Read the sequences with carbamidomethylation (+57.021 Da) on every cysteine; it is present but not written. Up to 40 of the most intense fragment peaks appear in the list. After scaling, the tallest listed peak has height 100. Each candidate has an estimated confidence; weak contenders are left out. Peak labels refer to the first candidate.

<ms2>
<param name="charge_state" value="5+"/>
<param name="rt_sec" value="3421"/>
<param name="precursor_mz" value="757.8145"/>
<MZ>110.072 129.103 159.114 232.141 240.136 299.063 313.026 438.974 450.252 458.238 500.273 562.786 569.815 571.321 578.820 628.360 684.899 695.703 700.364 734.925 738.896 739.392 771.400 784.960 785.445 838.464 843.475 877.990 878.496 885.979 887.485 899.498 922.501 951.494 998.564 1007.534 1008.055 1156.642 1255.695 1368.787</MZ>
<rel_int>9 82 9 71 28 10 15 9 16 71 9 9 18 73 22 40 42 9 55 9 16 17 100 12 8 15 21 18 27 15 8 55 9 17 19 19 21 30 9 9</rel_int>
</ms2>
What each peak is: {"110.072": "H immonium", "159.114": "a2", "232.141": "y2", "450.252": "y8(2+)", "458.238": "y4", "562.786": "b10(2+)", "569.815": "y11-H2O(2+)", "571.321": "y5", "578.820": "y11(2+)", "628.360": "y12(2+)", "684.899": "y13(2+)", "700.364": "y6", "738.896": "b13-H2O(2+)", "739.392": "b19(3+)", "771.400": "y7", "784.960": "y15(2+)", "877.990": "y17(2+)", "878.496": "y17(2+) M+1", "885.979": "b15(2+)", "887.485": "y24(3+)", "899.498": "y8", "951.494": "b16(2+)", "998.564": "y9", "1156.642": "y11", "1255.695": "y12", "1368.787": "y13"}
Potential peptides:
* VSTEHTNNKIEKIYIMKADTVIVGTVKAELPEGR with an M+1 precursor (0.90)
Molecular formula: C166H279N45O53S
Matched intensity: 75%
Backbone bonds with an ion: 15 of 33
Protein match: Tumor necrosis factor receptor superfamily member 8 (TNFRSF8, P28908)
Species: Homo sapiens
Order not fixed by the main ion series: V1-I10, E11-I15, A18-D19, T20-V21, G24-T25, P31-E32, G33-R34

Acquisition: Taxon: Homo sapiens. The proteins were cleaved with trypsin. The peptide ions were fragmented by HCD.